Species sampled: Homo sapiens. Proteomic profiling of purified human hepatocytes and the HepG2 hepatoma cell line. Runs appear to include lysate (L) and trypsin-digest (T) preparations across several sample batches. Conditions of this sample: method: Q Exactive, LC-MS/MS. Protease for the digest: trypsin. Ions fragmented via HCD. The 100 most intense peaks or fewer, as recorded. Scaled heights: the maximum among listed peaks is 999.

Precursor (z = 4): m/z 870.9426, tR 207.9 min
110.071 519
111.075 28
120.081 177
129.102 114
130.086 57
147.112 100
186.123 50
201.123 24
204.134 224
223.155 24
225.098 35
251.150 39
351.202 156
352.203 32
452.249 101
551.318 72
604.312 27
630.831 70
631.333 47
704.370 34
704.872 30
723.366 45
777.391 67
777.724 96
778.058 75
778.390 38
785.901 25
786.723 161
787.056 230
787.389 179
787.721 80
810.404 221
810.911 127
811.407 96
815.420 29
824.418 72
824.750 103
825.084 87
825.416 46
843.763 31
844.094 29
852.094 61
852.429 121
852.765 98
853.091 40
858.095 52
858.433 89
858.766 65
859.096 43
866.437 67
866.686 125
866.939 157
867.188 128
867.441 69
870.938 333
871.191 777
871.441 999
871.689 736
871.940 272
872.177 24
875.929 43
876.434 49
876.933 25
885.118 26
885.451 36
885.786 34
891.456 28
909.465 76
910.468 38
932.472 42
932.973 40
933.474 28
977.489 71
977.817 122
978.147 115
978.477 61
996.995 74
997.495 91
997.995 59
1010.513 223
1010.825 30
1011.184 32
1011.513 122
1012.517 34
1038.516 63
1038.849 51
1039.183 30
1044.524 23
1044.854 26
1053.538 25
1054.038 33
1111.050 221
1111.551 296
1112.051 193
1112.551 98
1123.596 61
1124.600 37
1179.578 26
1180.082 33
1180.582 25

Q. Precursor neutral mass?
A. The expression (m/z − 1.00728) × 4 evaluates to 3479.741 Da.

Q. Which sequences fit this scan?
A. VQDYLRRFESIPDMLELDHLTVSGDVTFGK (confident)

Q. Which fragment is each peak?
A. 110.071 -> immonium H, 111.075 -> immonium H isotope, 120.081 -> immonium F, 129.102 -> y_1-H2O, 130.086 -> y_1-NH3, 147.112 -> y_1, 186.123 -> y_2-H2O, 201.123 -> int SI, 204.134 -> y_2, 223.155 -> int HL-CO, 251.150 -> int HL, 351.202 -> y_3, 352.203 -> y_3 isotope, 452.249 -> y_4, 551.318 -> y_5, 604.312 -> b_9++, 630.831 -> y_12++, 631.333 -> y_12++ isotope, 704.370 -> b_11++, 704.872 -> b_11++ isotope, 723.366 -> y_7, 786.723 -> b_19+++, 787.056 -> b_19+++ isotope, 787.389 -> b_19+++ 2nd isotope, 787.721 -> b_19+++ 3rd isotope, 810.404 -> y_8, 811.407 -> y_8 isotope, 824.418 -> b_20+++, 824.750 -> b_20+++ isotope, 825.084 -> b_20+++ 2nd isotope, 825.416 -> b_20+++ 3rd isotope, 858.095 -> b_21+++, 858.433 -> b_21+++ isotope, 858.766 -> b_21+++ 2nd isotope, 859.096 -> b_21+++ 3rd isotope, 866.437 -> parent-H2O++++, 866.686 -> parent-NH3++++, 866.939 -> parent-NH3++++ isotope, 867.188 -> parent-NH3++++ 2nd isotope, 867.441 -> parent-NH3++++ 3rd isotope, 870.938 -> parent++++, 871.191 -> parent++++ isotope, 871.441 -> parent++++ 2nd isotope, 871.689 -> parent++++ 3rd isotope, 875.929 -> b_14++, 876.434 -> b_14++ isotope, 876.933 -> b_14++ 2nd isotope, 891.456 -> y_9-H2O, 909.465 -> y_9, 910.468 -> y_9 isotope, 932.472 -> b_15++, 932.973 -> b_15++ isotope, 933.474 -> b_15++ 2nd isotope, 977.489 -> b_25+++, 977.817 -> b_25+++ isotope, 978.147 -> b_25+++ 2nd isotope, 978.477 -> b_25+++ 3rd isotope, 996.995 -> b_16++, 997.495 -> b_16++ isotope, 997.995 -> b_16++ 2nd isotope, 1010.513 -> y_10, 1011.513 -> y_10 isotope, 1012.517 -> y_10 2nd isotope, 1044.524 -> b_17-H2O++, 1053.538 -> b_17++, 1054.038 -> b_17++ isotope, 1111.050 -> b_18++, 1111.551 -> b_18++ isotope, 1112.051 -> b_18++ 2nd isotope, 1112.551 -> b_18++ 3rd isotope, 1123.596 -> y_11, 1124.600 -> y_11 isotope, 1179.578 -> b_19++, 1180.082 -> b_19++ isotope, 1180.582 -> b_19++ 2nd isotope

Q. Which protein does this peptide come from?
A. UTP--glucose-1-phosphate uridylyltransferase (UGP2, Q16851), residues 439 to 468.

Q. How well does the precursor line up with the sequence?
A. The deviation from the calculated m/z of 870.9422 is +0.5 ppm.

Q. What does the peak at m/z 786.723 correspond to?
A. The m/z 786.723 peak is b_19+++, meaning the first 19 residues (VQDYLRRFESIPDMLELDH), charge 3+.

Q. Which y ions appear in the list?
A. y1, y2, y3, y4, y5, y7, y8, y9, y10, y11 and y12.